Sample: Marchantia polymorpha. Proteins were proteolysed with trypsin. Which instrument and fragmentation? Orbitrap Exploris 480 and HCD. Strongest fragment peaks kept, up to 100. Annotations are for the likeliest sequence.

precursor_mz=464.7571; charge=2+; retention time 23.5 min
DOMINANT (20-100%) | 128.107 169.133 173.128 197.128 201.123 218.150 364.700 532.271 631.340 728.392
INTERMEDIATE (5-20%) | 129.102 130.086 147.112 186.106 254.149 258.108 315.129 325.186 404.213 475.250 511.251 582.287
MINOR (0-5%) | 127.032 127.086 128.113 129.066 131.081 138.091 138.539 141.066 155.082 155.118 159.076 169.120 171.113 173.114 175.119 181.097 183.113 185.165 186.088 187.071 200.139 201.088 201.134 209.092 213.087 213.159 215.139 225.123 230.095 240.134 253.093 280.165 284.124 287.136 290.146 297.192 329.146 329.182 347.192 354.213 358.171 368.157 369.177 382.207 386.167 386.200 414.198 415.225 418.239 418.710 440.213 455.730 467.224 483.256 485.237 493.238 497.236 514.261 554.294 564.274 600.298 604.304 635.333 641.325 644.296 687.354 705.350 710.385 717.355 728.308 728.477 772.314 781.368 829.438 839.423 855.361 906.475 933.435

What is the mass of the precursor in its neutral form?
In daltons, 927.500, from (m/z − 1.00728) × 2.

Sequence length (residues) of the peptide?
10 residues long.

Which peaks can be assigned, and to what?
{"147.11": "y1", "218.15": "y2", "347.19": "y3", "404.21": "y4", "475.25": "y5", "532.27": "y6", "631.34": "y7", "728.39": "y8", "364.70": "y8++", "829.44": "y9", "415.23": "y9++", "201.12": "b2", "129.10": "y1-H2O", "130.09": "y1-NH3", "200.14": "y2-H2O", "329.18": "y3-H2O", "386.20": "y4-H2O", "514.26": "y6-H2O", "710.39": "y8-H2O", "183.11": "b2-H2O", "280.17": "b3-H2O", "173.13": "a2", "129.07": "internal GA", "159.08": "internal GE-CO", "169.13": "internal PV-CO", "186.09": "internal GAG", "187.07": "internal GE", "197.13": "internal PV", "201.09": "internal EA", "254.15": "internal PVG", "258.11": "internal AGE", "315.13": "internal GAGE", "325.19": "internal PVGA", "329.15": "internal AGEA", "382.21": "internal PVGAG", "511.25": "internal PVGAGE"}

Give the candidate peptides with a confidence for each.
VTPVGAGEAK 0.99

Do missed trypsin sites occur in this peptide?
No site was missed.

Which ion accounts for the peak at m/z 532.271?
m/z 532.271 is y6: the last 6 residues (GAGEAK), charge 1+.

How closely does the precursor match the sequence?
Using the theoretical m/z of 464.7585, one obtains an error of -3.1 ppm.